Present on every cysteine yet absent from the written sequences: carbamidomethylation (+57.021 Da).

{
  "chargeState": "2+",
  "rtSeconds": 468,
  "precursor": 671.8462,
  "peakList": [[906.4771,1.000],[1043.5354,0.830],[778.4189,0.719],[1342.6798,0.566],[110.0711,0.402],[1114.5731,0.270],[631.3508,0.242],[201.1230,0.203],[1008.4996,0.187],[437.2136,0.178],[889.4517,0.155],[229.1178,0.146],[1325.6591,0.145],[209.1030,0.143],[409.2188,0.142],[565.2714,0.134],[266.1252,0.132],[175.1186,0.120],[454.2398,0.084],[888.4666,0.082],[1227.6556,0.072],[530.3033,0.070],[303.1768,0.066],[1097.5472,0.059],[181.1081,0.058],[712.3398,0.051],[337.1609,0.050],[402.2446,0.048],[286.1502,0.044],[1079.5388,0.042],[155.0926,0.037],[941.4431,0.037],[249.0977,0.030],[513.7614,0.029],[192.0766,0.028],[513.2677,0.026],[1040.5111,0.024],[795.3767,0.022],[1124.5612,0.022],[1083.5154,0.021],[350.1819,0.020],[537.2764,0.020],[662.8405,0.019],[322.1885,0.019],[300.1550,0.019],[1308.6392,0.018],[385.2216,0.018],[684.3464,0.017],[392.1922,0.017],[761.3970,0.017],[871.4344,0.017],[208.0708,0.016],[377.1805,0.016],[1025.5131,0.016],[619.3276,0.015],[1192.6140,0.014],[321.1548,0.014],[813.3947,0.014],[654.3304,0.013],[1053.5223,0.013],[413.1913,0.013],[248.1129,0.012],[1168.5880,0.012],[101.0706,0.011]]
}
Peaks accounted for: y1 +R = 175.1186; y2 +Q = 303.1768; y3 +V = 402.2446; y4 +Q = 530.3033; y5 +T = 631.3508; y6 +F = 778.4189; y7 +Q = 906.4771; y8 +H = 1043.5354; y9 +A = 1114.5731; y10 +L = 1227.6556; b2 +DL = 229.1178; b3 +A = 300.1550; b4 +H = 437.2136; b5 +Q = 565.2714; b6 +F = 712.3398; b7 +T = 813.3947; b8 +Q = 941.4431; b9 +V = 1040.5111; y2-NH3 = 286.1502; y3-NH3 = 385.2216; y6-NH3 = 761.3970; y7-H2O = 888.4666; y7-NH3 = 889.4517; y8-H2O++ = 513.2677; y8-NH3++ = 513.7614; y9-NH3 = 1097.5472; b7-H2O = 795.3767; a2 = 201.1230; a4 = 409.2188; a5 = 537.2764; a6 = 684.3464; prec-H2O++ = 662.8405; prec = 1342.6798; int(AH-CO) = 181.1081; int(AH) = 209.1030; int(HQ) = 266.1252; int(LAH) = 322.1885; int(AHQ) = 337.1609; int(QFT) = 377.1805; int(HQF) = 413.1913; Imm-Q = 101.0706; Imm-H = 110.0711
Match: DLAHQFTQVQR (99%)
Modifications: none | Elemental formula: C58H91N19O18 | Precursor error: -0.8 ppm | Explained intensity: 89% | Measured neutral mass: 1341.678 Da | Residues whose order the peaks leave open: none

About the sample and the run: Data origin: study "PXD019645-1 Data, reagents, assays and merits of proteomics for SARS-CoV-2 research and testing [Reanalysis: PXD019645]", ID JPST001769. Digested with trypsin. Instrument used: Orbitrap Fusion Lumos.